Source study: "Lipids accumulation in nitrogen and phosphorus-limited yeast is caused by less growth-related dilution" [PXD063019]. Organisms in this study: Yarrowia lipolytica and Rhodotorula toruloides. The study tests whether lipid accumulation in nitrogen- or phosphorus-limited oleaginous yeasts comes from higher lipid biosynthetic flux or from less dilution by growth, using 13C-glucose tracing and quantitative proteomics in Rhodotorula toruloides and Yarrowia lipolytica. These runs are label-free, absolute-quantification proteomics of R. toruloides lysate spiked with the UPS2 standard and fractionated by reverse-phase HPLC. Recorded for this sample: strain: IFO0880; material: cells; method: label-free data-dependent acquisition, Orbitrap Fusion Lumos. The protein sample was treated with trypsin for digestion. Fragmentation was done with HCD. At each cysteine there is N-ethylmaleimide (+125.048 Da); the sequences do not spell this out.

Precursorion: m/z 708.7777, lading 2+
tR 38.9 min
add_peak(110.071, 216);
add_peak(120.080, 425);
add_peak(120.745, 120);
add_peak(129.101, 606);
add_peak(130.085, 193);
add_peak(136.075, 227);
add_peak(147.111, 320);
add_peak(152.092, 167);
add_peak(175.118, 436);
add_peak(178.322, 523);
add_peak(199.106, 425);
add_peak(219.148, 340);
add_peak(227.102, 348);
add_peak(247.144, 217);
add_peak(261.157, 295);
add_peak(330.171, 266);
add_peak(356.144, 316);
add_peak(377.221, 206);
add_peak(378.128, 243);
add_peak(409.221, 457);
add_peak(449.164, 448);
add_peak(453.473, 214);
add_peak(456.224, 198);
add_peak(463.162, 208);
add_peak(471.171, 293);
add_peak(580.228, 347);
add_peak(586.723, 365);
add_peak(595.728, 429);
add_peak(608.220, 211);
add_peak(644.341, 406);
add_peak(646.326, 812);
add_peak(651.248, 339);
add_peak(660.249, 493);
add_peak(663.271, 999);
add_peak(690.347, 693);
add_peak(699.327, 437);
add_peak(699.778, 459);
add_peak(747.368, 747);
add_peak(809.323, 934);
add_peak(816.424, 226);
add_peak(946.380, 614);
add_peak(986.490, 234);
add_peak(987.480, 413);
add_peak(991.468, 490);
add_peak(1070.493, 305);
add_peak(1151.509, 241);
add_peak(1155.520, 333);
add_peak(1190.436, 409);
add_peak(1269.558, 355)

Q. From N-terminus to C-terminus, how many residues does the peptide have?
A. A total of 11 residues.

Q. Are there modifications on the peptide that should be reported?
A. The answer is no.

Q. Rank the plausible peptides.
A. PEEDHGCDFSR
Probability correct: 0.99
Lower-ranked matches: none in contention

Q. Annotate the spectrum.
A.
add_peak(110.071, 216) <imm. H>;
add_peak(120.080, 425) <imm. F>;
add_peak(120.745, 120) <?>;
add_peak(129.101, 606) <?>;
add_peak(130.085, 193) <?>;
add_peak(136.075, 227) <?>;
add_peak(147.111, 320) <?>;
add_peak(152.092, 167) <?>;
add_peak(175.118, 436) <y(1)>;
add_peak(178.322, 523) <?>;
add_peak(199.106, 425) <a(2)>;
add_peak(219.148, 340) <?>;
add_peak(227.102, 348) <b(2)>;
add_peak(247.144, 217) <?>;
add_peak(261.157, 295) <?>;
add_peak(330.171, 266) <?>;
add_peak(356.144, 316) <b(3)>;
add_peak(377.221, 206) <?>;
add_peak(378.128, 243) <?>;
add_peak(409.221, 457) <y(3)>;
add_peak(449.164, 448) <?>;
add_peak(453.473, 214) <?>;
add_peak(456.224, 198) <?>;
add_peak(463.162, 208) <?>;
add_peak(471.171, 293) <b(4)>;
add_peak(580.228, 347) <?>;
add_peak(586.723, 365) <y(9)-H2O^2+>;
add_peak(595.728, 429) <y(9)^2+>;
add_peak(608.220, 211) <?>;
add_peak(644.341, 406) <?>;
add_peak(646.326, 812) <?>;
add_peak(651.248, 339) <y(10)-H2O^2+>;
add_peak(660.249, 493) <y(10)^2+>;
add_peak(663.271, 999) <?>;
add_peak(690.347, 693) <?>;
add_peak(699.327, 437) <?>;
add_peak(699.778, 459) <?>;
add_peak(747.368, 747) <?>;
add_peak(809.323, 934) <y(6)>;
add_peak(816.424, 226) <?>;
add_peak(946.380, 614) <y(7)>;
add_peak(986.490, 234) <?>;
add_peak(987.480, 413) <?>;
add_peak(991.468, 490) <?>;
add_peak(1070.493, 305) <?>;
add_peak(1151.509, 241) <?>;
add_peak(1155.520, 333) <?>;
add_peak(1190.436, 409) <?>;
add_peak(1269.558, 355) <?>

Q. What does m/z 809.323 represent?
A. The ion y(6) accounts for m/z 809.323: the last 6 residues (GCDFSR), charge 1+.

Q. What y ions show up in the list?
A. y1, y3, y6, y7, y9 and y10.